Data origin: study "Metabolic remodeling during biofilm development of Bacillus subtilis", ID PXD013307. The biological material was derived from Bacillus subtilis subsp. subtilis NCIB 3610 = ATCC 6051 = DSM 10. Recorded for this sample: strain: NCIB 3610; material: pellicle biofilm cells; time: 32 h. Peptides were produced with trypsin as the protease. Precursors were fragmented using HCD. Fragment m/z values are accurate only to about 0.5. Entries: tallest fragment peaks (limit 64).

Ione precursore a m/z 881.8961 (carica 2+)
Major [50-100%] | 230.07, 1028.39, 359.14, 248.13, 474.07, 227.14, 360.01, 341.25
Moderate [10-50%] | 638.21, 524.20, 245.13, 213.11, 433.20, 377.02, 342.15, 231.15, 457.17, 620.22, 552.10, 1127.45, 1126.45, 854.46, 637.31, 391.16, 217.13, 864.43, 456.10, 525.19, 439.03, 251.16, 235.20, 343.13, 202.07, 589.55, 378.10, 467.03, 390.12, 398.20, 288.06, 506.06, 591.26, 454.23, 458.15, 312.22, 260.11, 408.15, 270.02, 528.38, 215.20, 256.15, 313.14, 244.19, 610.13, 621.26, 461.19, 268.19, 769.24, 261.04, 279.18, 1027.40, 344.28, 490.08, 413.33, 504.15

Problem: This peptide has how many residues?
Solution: Residue count: 14.

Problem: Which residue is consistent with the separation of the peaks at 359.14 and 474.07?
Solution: The spacing of 114.93 matches aspartate (D), whose residue mass is 115.03.

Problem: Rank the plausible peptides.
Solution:
- NDEDYVDQFLFETK, 0.99

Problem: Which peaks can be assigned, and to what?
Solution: 202.07: a2, 230.07: b2, 248.13: y2, 359.14: b3, 377.02: y3, 456.10: b4-H2O, 457.17: y7++ or b4-NH3, 474.07: b4, 524.20: y4, 637.31: y5, 1027.40: y8, 1126.45: y9